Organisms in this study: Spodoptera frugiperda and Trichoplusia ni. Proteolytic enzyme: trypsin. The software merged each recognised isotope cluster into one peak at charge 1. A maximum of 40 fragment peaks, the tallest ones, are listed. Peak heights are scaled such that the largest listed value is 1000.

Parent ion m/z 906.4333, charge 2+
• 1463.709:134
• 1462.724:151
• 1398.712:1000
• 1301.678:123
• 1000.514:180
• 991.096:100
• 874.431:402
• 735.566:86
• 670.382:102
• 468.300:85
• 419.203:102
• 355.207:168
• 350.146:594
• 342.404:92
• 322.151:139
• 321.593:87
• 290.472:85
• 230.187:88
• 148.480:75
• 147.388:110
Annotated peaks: y2 (322.151), y3 (419.203), y13 (1462.724), b3 (350.146), y3-CH4SO (355.207), y12-CH4SO (1301.678), precursor-CH4SO++ (874.431)
Best candidate: [-17.0265]-QTHPSTINTDTTIPM[+15.9949]R
Confidence in the match: low, 60%